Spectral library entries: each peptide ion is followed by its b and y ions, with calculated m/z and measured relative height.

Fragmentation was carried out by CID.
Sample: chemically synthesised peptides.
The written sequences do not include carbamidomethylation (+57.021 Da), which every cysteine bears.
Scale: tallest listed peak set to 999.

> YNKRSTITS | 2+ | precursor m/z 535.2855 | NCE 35
207.098 | 120 (y(2)) / 278.114 | 90 (b(2)) /
320.182 | 20 (y(3)) / 375.698 | 20 (b(6)^2) /
396.732 | 90 (y(7)^2) / 406.208 | 30 (b(3)) /
421.229 | 10 (y(4)) / 432.240 | 380 (b(7)^2) /
453.754 | 200 (y(8)^2) / 482.764 | 999 (b(8)^2) /
508.261 | 40 (y(5)) / 562.310 | 50 (b(4)) /
649.342 | 30 (b(5)) / 664.362 | 120 (y(6)) /
750.389 | 110 (b(6)) / 792.457 | 150 (y(7)) /
863.473 | 460 (b(7)) / 906.500 | 10 (y(8))

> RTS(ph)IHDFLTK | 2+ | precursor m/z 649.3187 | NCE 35
248.160 | 230 (y(2)) / 258.156 | 290 (b(2)) /
312.174 | 30 (y(5)^2) / 338.152 | 20 (b(5)^2) /
361.245 | 90 (y(3)) / 380.703 | 30 (y(6)^2) /
395.666 | 20 (b(6)^2) / 425.154 | 40 (b(3)) /
437.245 | 40 (y(7)^2) / 469.200 | 130 (b(7)^2) /
508.313 | 999 (y(4)) / 520.744 | 90 (y(8)^2) /
525.742 | 160 (b(8)^2) / 538.238 | 50 (b(4)) /
571.268 | 50 (y(9)^2) / 576.266 | 160 (b(9)^2) /
623.340 | 210 (y(5)) / 675.297 | 130 (b(5)) /
760.399 | 220 (y(6)) / 790.324 | 639 (b(6)) /
873.483 | 260 (y(7)) / 937.393 | 90 (b(7)) /
1040.481 | 120 (y(8)) / 1050.477 | 210 (b(8)) /
1141.529 | 10 (y(9)) / 1151.525 | 50 (b(9))

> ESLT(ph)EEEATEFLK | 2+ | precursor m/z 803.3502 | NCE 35
260.197 | 80 (y(2)) / 330.166 | 20 (b(3)) /
407.265 | 410 (y(3)) / 419.221 | 40 (y(7)^2) /
483.743 | 60 (y(8)^2) / 511.180 | 60 (b(4)) /
536.308 | 569 (y(4)) / 548.264 | 50 (y(9)^2) /
637.356 | 579 (y(5)) / 640.223 | 160 (b(5)) /
695.313 | 280 (y(11)^2) / 708.393 | 769 (y(6)) /
738.829 | 150 (y(12)^2) / 769.265 | 390 (b(6)) /
837.435 | 739 (y(7)) / 898.308 | 100 (b(7)) /
966.478 | 999 (y(8)) / 969.345 | 70 (b(8)) /
1070.393 | 100 (b(9)) / 1095.520 | 210 (y(9)) /
1199.435 | 120 (b(10)) / 1276.534 | 200 (y(10)) /
1346.504 | 80 (b(11)) / 1389.619 | 40 (y(11)) /
1459.588 | 140 (b(12))

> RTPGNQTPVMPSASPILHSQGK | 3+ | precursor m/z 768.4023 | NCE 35
258.156 | 30 (b(2)) / 327.670 | 30 (b(6)^2) /
332.193 | 20 (y(3)) / 335.188 | 20 (y(6)^2) /
355.209 | 30 (b(3)) / 378.193 | 50 (b(7)^2) /
391.730 | 10 (y(7)^2) / 412.230 | 30 (b(4)) /
419.225 | 110 (y(4)) / 426.720 | 40 (b(8)^2) /
440.256 | 190 (y(8)^2) / 476.254 | 160 (b(9)^2) /
483.772 | 60 (y(9)^2) / 519.291 | 100 (y(10)^2) /
526.273 | 40 (b(5)) / 541.774 | 270 (b(10)^2) /
556.284 | 130 (y(5)) / 562.807 | 70 (y(11)^2) /
590.301 | 40 (b(11)^2) / 611.333 | 999 (y(12)^2) /
633.817 | 70 (b(12)^2) / 654.332 | 110 (b(6)) /
669.368 | 230 (y(6)) / 676.853 | 260 (y(13)^2) /
712.851 | 150 (b(14)^2) / 726.387 | 120 (y(14)^2) /
755.379 | 280 (b(7)) / 761.378 | 40 (b(15)^2) /
782.452 | 20 (y(7)) / 817.920 | 80 (b(16)^2) /
825.438 | 70 (y(16)^2) / 852.432 | 30 (b(8)) /
874.462 | 90 (b(17)^2) / 879.505 | 509 (y(8)) /
889.467 | 30 (y(17)^2) / 942.991 | 110 (b(18)^2) /
946.488 | 30 (y(18)^2) / 951.501 | 490 (b(9)) /
966.537 | 320 (y(9)) / 974.999 | 30 (y(19)^2) /
986.507 | 60 (b(19)^2) / 1023.525 | 80 (y(20)^2) /
1037.574 | 190 (y(10)) / 1050.536 | 110 (b(20)^2) /
1074.049 | 30 (y(21)^2) / 1079.047 | 80 (b(21)^2) /
1082.541 | 839 (b(10)) / 1124.606 | 110 (y(11)) /
1179.594 | 10 (b(11)) / 1221.659 | 749 (y(12)) /
1266.626 | 20 (b(12)) / 1337.663 | 40 (b(13)) /
1352.699 | 60 (y(13)) / 1424.695 | 50 (b(14)) /
1451.767 | 20 (y(14)) / 1548.820 | 20 (y(15))

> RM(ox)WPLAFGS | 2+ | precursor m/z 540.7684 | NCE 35
163.071 | 30 (y(2)) / 304.144 | 20 (b(2)) /
310.140 | 180 (y(3)) / 381.177 | 70 (y(4)) /
386.202 | 50 (b(6)^2) / 459.736 | 789 (b(7)^2) /
488.247 | 999 (b(8)^2) / 490.223 | 160 (b(3)) /
591.314 | 130 (y(6)) / 700.360 | 150 (b(5)) /
771.397 | 519 (b(6)) / 777.393 | 20 (y(7)) /
918.465 | 290 (b(7)) / 975.487 | 20 (b(8))

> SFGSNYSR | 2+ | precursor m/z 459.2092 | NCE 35
235.108 | 230 (b(2)) / 262.151 | 40 (y(2)) /
292.129 | 40 (b(3)) / 342.159 | 10 (y(6)^2) /
379.161 | 20 (b(4)) / 415.693 | 50 (y(7)^2) /
425.214 | 40 (y(3)) / 539.257 | 60 (y(4)) /
626.289 | 70 (y(5)) / 656.267 | 10 (b(6)) /
683.311 | 999 (y(6))

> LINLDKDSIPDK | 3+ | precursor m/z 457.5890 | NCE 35
227.175 | 140 (b(2)) / 341.218 | 40 (b(3)) /
359.193 | 240 (y(3)) / 401.719 | 20 (y(7)^2) /
406.729 | 20 (b(7)^2) / 450.245 | 20 (b(8)^2) /
472.277 | 20 (y(4)) / 506.787 | 50 (b(9)^2) /
515.774 | 70 (y(9)^2) / 559.309 | 30 (y(5)) /
569.329 | 20 (b(5)) / 572.796 | 999 (y(10)^2) /
629.338 | 90 (y(11)^2) / 674.336 | 30 (y(6)) /
899.483 | 40 (b(8))